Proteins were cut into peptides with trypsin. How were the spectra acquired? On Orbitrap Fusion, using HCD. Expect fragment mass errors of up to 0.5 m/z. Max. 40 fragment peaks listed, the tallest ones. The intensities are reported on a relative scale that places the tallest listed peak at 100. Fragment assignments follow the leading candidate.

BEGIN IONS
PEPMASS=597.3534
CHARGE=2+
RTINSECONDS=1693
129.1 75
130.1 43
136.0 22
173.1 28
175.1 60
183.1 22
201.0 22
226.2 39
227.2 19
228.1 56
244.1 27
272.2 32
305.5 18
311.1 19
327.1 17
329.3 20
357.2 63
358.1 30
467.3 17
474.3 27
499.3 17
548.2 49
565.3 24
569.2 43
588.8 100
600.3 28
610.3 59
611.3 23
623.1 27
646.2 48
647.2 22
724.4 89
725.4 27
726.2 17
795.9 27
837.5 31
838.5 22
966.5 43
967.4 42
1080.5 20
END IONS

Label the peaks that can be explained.
| m/z | ion |
|---|---|
| 175.1 | y1 |
| 228.1 | b2 |
| 272.2 | y2 |
| 329.3 | a3 |
| 357.2 | b3 |
| 610.3 | y5 |
| 611.3 | y5 iso1 |
| 724.4 | y6 |
| 725.4 | y6 iso1 |
| 837.5 | y7 |
| 966.5 | y8 |
| 1080.5 | y9 |

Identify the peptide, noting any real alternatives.
INEINPLKPR
Confidence: almost certain

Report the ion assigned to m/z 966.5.
The m/z 966.5 peak is y8, meaning the last 8 residues (EINPLKPR), charge 1+.

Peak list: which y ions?
y1, y2, y5, y6, y7, y8 and y9.